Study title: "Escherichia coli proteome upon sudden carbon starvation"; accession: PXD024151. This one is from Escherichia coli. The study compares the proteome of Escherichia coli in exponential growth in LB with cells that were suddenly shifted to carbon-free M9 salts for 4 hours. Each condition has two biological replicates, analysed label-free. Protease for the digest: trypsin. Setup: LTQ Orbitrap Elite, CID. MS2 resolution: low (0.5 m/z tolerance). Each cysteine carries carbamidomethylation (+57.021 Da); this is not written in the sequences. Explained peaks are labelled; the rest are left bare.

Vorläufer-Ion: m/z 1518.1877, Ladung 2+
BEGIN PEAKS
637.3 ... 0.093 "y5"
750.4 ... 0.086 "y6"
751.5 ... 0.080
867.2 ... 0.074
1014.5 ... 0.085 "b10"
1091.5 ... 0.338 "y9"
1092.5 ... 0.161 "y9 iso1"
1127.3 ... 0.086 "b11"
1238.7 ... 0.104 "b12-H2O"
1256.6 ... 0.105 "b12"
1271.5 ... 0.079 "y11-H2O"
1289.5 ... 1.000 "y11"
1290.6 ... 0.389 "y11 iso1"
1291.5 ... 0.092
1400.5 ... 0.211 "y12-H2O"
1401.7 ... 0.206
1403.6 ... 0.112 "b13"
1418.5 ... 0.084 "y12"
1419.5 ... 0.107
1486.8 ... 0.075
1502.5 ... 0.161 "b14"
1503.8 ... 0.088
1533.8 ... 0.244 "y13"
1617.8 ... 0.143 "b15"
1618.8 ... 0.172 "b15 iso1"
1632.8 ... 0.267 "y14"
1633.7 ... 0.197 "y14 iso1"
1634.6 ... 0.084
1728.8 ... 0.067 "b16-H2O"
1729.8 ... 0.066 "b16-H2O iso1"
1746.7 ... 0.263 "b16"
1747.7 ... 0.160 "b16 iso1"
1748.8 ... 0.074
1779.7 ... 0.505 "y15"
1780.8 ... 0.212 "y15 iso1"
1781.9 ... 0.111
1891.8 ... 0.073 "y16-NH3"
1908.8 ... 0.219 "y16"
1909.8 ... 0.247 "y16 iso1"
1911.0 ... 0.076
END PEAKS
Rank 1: TSGCSGMAYVLEFVDEPTPEDIVFEDK
Match confidence: 0.90
Close rivals: none
Modified residues: only the fixed ones
Elemental formula: C133H199N29O48S2
Mass error: +4.8 ppm
Intensity explained: 85%
Bonds covered: 10 of 26
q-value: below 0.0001
From protein: Iron-binding protein IscA (iscA, P0AAD0)
Protein's organism: Escherichia coli
Precursor neutral mass: 3034.361 Da
Order not shown by the fragments: T1-V10, P17-T18, P19-D21, V23-K27